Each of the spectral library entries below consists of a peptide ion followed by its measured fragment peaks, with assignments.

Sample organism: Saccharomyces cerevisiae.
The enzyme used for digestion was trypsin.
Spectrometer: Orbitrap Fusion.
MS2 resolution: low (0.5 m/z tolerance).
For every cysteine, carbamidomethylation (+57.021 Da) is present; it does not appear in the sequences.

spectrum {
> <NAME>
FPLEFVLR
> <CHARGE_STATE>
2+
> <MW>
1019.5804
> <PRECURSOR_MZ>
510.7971
idx  peak_mz  intensity  assignment
1  171.18  5
2  183.12  6
3  200.18  18
4  201.15  5
5  217.15  6  a2
6  228.19  10
7  236.11  6
8  245.12  6  b2
9  288.16  5  y2
10  297.19  5
11  358.20  5  b3
12  387.26  5  y3
13  393.23  6
14  396.17  6
15  397.18  18
16  398.16  7
17  411.25  8
18  437.40  45  y7^2
19  454.32  15
20  492.26  53
21  493.19  100
22  494.22  25
23  499.04  16
24  501.46  23
25  502.48  21
26  534.39  17  y4
27  642.45  22
28  643.46  10
29  651.41  51
30  652.39  12
31  663.46  17  y5
32  690.66  10
33  699.09  25
34  700.02  8
35  713.03  13
36  776.48  26  y6
37  777.45  10  y6 iso1
38  873.59  6  y7
39  906.52  25
40  907.47  17
}
P(correct): 0.99